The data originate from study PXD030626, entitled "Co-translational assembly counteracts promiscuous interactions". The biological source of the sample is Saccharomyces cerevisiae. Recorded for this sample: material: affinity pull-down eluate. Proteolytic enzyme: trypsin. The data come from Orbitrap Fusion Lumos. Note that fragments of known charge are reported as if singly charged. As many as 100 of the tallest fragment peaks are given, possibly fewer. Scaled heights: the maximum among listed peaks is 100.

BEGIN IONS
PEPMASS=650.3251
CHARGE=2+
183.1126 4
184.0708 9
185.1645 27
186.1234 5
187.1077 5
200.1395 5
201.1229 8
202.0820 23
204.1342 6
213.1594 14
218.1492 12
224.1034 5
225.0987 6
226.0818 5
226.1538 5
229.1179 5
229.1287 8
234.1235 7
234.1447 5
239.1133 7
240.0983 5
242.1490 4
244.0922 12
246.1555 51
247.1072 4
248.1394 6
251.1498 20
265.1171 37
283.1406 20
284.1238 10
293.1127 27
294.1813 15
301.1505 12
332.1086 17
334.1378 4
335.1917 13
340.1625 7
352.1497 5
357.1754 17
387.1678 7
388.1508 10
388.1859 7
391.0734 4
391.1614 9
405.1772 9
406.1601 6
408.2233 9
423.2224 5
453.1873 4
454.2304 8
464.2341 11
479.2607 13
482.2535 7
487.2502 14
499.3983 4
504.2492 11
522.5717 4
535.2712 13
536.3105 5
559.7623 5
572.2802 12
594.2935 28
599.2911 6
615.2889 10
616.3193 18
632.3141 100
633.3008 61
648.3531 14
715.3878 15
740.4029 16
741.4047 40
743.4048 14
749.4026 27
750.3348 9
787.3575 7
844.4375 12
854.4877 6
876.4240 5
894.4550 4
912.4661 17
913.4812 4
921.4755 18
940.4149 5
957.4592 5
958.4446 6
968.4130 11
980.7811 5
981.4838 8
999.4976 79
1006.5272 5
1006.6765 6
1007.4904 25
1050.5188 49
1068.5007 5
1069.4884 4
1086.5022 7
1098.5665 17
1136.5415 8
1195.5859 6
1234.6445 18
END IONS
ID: NSVSYTLAETSK
Match confidence: 99%
Formula: C55H90N14O22
Precursor error: +0.2 ppm
Bonds covered: 9 of 11
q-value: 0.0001
Organism: Saccharomyces cerevisiae
Observed mass: 1298.636 Da
Fragment annotation: 999.50 is y9, 749.40 is y7, 202.08 is b2, 283.14 is b3-H2O, 1098.57 is y10, 912.47 is y8, 648.35 is y6, 335.19 is y3, 535.27 is y5, 301.15 is b3, 464.23 is y4, 284.12 is b3-NH3, 184.07 is b2-H2O, 981.48 is y9-H2O, 388.19 is b4, 352.15 is internal SYT, 234.14 is y2, 894.46 is y8-H2O, 334.14 is internal SYT-H2O